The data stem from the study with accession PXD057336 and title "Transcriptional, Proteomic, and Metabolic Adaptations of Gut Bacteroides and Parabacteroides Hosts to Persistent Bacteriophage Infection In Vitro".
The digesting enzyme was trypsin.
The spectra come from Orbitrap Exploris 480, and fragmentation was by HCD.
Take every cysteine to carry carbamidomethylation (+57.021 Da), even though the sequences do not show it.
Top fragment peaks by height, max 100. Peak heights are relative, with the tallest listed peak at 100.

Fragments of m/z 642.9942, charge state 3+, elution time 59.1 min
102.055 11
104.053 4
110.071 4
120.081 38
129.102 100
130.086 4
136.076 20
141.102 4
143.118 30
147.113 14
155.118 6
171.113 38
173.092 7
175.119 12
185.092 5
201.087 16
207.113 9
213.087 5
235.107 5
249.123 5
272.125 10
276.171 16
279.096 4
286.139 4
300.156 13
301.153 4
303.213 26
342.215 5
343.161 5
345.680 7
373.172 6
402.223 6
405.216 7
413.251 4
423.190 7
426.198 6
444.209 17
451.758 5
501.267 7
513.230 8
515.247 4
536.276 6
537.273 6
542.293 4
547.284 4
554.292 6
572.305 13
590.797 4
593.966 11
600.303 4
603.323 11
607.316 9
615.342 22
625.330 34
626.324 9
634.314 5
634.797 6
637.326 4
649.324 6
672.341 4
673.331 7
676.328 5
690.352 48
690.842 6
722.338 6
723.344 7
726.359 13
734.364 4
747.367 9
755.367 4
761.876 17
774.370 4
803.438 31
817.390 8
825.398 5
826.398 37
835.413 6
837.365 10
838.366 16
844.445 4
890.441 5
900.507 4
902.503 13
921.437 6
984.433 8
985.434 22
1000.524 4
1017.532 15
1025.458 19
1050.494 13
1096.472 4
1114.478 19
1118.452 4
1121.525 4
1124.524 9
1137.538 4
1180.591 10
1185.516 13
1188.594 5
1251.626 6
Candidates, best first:
- FKEAAEAYDVLSNADKR - 90%
Modified residues: none
Calculated monoisotopic mass: 1925.9483 Da
Organism: Bacteroides intestinalis
Observed mass: 1925.961 Da
Marked peaks:
102.055 → immonium E
120.081 → immonium F
136.076 → immonium Y
173.092 → int. EA-CO
175.119 → y1
201.087 → int. EA
207.113 → int. AY-CO
235.107 → int. AY
272.125 → int. EAA
276.171 → b2
279.096 → int. YD
303.213 → y2
343.161 → int. AAEA
345.680 → y6++
402.223 → y7++
405.216 → b3
451.758 → y8++
513.230 → b9++
547.284 → b5
590.797 → y10++
593.966 → y16+++
603.323 → y5
626.324 → y11++
672.341 → y6-H2O
673.331 → y6-NH3
676.328 → b6
690.352 → y6
690.842 → y12++
726.359 → y13++
747.367 → b7
755.367 → b14++
761.876 → y14++
803.438 → y7
817.390 → y15-H2O++
826.398 → y15++
890.441 → y16++
902.503 → y8
1017.532 → y9
1025.458 → b9
1124.524 → b10
1180.591 → y10
1251.626 → y11
Probably mixed in: VAEFDDALM(ox)EK, charge 2, m/z 642.29; its peaks: y1 147.113, b2 171.113, b3 300.156, y3 423.190, y4 536.276, y5 607.316, y6 722.338, y7 837.365, y8 984.433